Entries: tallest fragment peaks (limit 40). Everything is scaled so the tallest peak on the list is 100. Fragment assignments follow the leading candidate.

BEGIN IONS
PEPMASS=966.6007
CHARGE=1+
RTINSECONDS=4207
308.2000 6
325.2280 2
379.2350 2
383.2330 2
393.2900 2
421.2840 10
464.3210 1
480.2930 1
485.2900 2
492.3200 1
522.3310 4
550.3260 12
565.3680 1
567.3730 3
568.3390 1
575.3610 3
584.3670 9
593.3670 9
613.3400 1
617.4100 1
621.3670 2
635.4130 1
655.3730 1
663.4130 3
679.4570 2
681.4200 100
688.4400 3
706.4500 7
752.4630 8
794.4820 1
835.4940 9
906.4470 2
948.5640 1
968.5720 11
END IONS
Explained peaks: 584.3670 -> y5; 681.4200 -> y6; 752.4630 -> y7; 383.2330 -> b4; 593.3670 -> b6; 706.4500 -> b7; 835.4940 -> b8; 663.4130 -> y6-H2O; 575.3610 -> b6-H2O; 688.4400 -> b7-H2O; 565.3680 -> a6; 308.2000 -> internal PPI; 379.2350 -> internal LAPP; 421.2840 -> internal PPIL; 550.3260 -> internal PPILE
Rank 1: TLAPPILEL
Chance of being right: 99%
Modified residues: none | Formula: C46H79N9O13 | Theoretical neutral mass: 965.5797 Da | Matched intensity: 81% | Bonds covered: 6 of 8 | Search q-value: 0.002 | Species: Homo sapiens | Order not shown by the fragments: T1-L2, P5-I6

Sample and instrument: This one is from Homo sapiens. Experimental condition: material: pancreatic islets; clinical group: non-diabetic donor; treatment: none (untreated); extract: HLA class I-bound peptides (W6/32 immunoprecipitation). Digestion protocol: none (no protease). The measurements were made on timsTOF SCP.